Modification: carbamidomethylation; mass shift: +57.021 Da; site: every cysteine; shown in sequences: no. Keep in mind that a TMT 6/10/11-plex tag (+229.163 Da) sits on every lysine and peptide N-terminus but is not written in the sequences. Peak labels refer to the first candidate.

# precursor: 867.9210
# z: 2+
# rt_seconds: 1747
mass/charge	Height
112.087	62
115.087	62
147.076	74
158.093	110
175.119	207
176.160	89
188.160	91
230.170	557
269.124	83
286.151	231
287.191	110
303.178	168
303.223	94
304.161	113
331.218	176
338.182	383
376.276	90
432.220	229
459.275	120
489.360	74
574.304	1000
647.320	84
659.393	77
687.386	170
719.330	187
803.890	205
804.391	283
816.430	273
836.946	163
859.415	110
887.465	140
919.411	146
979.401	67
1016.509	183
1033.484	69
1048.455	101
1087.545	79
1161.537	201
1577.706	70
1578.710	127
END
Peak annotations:
m/z 147.08: y1
m/z 303.18: y2
m/z 432.22: y3
m/z 719.33: y6
m/z 919.41: y8
m/z 1048.46: y9
m/z 1161.54: y10
m/z 331.22: b1
m/z 459.28: b2
m/z 574.30: b3
m/z 687.39: b4
m/z 816.43: b5
m/z 887.47: b6
m/z 1016.51: b7
m/z 1087.55: b8
m/z 286.15: y2-NH3
m/z 303.22: a1
m/z 659.39: a4
m/z 859.42: p-NH3++
m/z 112.09: imm R-NH3
m/z 230.17: whole tag
Putative peptide: TQDIEAEASEERQ
Reliability: 99%
PTMs: only the fixed ones
Calculated mass: 1733.8271 Da
Precursor mass error: +0.2 ppm
Bond coverage: 11 of 12
Source protein: Isoform 2 of Sarcalumenin (Srl, Q7TQ48-1)
Taxon: Mus musculus
Termini: one end was not made by the enzyme

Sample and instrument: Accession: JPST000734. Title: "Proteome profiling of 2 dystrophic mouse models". The sample comes from Mus musculus. The sample: strain: C57BL/6 background; material: tibialis anterior muscle; health: mixed: healthy and Duchenne muscular dystrophy models; multiplexed genotypes: wild type, mdx, mdx52 (3 mice each); fraction: IEF fraction 08. Proteins were subjected to digestion with trypsin. Note that the data were acquired on Q Exactive with HCD fragmentation.